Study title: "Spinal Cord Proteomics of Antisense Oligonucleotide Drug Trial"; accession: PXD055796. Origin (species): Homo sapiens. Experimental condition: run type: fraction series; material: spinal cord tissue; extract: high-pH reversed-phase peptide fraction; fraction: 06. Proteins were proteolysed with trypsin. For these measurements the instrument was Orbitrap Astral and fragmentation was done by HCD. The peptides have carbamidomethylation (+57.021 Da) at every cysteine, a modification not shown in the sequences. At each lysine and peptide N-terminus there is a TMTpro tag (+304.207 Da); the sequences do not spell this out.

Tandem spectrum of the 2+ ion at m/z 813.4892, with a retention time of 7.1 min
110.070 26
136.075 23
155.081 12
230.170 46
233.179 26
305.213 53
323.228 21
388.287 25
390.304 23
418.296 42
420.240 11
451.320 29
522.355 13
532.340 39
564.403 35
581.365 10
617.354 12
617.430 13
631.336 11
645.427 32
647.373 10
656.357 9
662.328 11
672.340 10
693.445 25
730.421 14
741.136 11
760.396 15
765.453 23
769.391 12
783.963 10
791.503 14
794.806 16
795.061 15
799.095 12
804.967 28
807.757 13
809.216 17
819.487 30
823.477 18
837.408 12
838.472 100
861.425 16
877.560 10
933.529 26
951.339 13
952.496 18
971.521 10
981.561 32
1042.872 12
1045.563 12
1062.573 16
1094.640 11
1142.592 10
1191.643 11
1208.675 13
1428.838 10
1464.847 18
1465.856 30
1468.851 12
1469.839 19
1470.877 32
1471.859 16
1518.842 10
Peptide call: LNLSSNELK
Certainty: 99%
PTMs: only the fixed ones; Calculated monoisotopic mass: 1624.9645 Da; Organism: Homo sapiens; Residues the ladder does not order: none
Ions assigned: 305.21 = whole tag, 418.30 = b1, 532.34 = b2, 564.40 = y2, 981.56 = y6, 645.43 = b3, 819.49 = b5, 451.32 = y1, 804.97 = parent-17^2, 933.53 = b6, 693.45 = y3, 390.30 = a1, 1062.57 = b7, 617.43 = a3, 1208.68 = y8, 1191.64 = y8-17, 1094.64 = y7